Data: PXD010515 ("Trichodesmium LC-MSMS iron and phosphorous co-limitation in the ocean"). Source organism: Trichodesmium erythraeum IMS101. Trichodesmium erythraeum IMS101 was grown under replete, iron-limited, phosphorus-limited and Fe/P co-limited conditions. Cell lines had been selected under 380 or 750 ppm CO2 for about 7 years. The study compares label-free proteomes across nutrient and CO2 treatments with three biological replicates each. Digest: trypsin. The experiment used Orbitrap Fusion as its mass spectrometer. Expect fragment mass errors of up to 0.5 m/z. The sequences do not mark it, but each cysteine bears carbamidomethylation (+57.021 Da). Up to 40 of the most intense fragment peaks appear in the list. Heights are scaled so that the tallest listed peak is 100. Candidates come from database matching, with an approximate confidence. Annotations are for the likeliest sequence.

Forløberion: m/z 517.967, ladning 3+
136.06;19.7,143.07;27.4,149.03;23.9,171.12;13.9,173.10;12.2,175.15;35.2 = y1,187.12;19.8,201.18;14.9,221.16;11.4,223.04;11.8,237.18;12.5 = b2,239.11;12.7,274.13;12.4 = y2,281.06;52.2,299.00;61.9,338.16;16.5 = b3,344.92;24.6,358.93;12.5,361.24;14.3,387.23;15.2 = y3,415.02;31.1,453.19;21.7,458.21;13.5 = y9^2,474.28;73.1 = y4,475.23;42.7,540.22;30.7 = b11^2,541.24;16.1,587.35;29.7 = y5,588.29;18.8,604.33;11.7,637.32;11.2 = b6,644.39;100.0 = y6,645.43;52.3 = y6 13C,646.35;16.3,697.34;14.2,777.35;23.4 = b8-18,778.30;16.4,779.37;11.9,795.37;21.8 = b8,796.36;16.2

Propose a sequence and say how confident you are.
- VHTLEGTGLGLSIVR, 99%

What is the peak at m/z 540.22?
That's b11^2 at m/z 540.22, in other words the first 11 residues (VHTLEGTGLGL), charge 2+.

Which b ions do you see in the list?
b2, b3, b6, b8 and b11.

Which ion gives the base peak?
The annotation at m/z 644.39 is y6, which stands for the last 6 residues (GLSIVR), charge 1+.

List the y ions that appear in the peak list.
y1, y2, y3, y4, y5, y6 and y9.